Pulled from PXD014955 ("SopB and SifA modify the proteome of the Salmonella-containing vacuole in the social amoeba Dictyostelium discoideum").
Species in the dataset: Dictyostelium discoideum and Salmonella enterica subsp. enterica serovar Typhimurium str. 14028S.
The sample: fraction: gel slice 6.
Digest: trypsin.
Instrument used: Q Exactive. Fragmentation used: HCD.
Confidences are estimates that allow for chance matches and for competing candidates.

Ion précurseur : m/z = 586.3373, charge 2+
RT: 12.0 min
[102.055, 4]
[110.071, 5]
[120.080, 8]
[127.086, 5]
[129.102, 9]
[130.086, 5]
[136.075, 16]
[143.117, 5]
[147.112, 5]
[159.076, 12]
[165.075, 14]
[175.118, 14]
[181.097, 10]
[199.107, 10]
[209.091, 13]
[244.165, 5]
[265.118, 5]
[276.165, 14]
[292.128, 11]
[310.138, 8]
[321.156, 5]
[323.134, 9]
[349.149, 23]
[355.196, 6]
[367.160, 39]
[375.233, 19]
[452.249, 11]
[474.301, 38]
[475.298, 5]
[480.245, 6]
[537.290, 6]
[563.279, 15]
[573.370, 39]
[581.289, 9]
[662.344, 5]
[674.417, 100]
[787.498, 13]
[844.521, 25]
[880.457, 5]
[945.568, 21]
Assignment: EPTGLTVVVTR
How sure: secure, 99%
Formula: C51H90N14O17 | Calculated mass: 1170.6608 Da | Explained intensity: 66% | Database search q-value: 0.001 | Protein match: Uncharacterized protein (DDB_G0284691, Q54P96) | Observed mass: 1170.660 Da
Peak annotations:
[102.055, 4] [a_1]
[110.071, 5] [n/a]
[120.080, 8] [n/a]
[127.086, 5] [n/a]
[129.102, 9] [n/a]
[130.086, 5] [n/a]
[136.075, 16] [n/a]
[143.117, 5] [n/a]
[147.112, 5] [n/a]
[159.076, 12] [TG internal]
[165.075, 14] [n/a]
[175.118, 14] [y_1]
[181.097, 10] [n/a]
[199.107, 10] [a_2]
[209.091, 13] [b_2-H2O]
[244.165, 5] [n/a]
[265.118, 5] [n/a]
[276.165, 14] [y_2]
[292.128, 11] [n/a]
[310.138, 8] [b_3-H2O]
[321.156, 5] [n/a]
[323.134, 9] [n/a]
[349.149, 23] [n/a]
[355.196, 6] [n/a]
[367.160, 39] [b_4-H2O]
[375.233, 19] [y_3]
[452.249, 11] [n/a]
[474.301, 38] [y_4]
[475.298, 5] [n/a]
[480.245, 6] [b_5-H2O]
[537.290, 6] [n/a]
[563.279, 15] [n/a]
[573.370, 39] [y_5]
[581.289, 9] [b_6-H2O]
[662.344, 5] [n/a]
[674.417, 100] [y_6]
[787.498, 13] [y_7]
[844.521, 25] [y_8]
[880.457, 5] [n/a]
[945.568, 21] [y_9]